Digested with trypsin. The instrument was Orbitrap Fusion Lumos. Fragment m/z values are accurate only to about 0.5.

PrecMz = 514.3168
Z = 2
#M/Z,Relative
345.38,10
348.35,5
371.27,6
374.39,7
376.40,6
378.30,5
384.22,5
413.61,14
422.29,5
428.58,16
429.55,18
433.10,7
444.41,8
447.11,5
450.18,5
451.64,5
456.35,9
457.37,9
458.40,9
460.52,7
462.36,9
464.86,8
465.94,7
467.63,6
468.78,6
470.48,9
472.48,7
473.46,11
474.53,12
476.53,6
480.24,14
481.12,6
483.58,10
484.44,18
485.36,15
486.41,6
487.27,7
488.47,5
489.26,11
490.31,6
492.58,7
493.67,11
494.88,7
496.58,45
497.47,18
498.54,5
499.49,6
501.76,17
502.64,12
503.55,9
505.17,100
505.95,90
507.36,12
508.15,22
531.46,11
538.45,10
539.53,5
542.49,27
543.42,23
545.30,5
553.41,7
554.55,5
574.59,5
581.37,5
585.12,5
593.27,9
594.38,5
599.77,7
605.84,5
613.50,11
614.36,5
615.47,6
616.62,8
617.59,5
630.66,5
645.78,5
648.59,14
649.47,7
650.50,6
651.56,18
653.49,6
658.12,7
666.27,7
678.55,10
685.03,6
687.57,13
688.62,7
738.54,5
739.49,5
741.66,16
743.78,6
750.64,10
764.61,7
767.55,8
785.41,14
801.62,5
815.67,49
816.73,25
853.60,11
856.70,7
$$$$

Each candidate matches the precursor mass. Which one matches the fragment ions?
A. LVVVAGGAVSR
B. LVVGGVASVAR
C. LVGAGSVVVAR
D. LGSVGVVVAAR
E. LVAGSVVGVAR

C fits best. b and y ions with a match: 6 for A, 5 for B, 9 for C, 4 for D and 7 for E.

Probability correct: 0.99
Annotated peaks: 345.38 -> y3 | 444.41 -> y4 | 505.17 -> prec-18(2+) | 687.57 -> y7 | 688.62 -> y7+i | 764.61 -> b9-18 | 815.67 -> y9 | 816.73 -> y9+i | 853.60 -> b10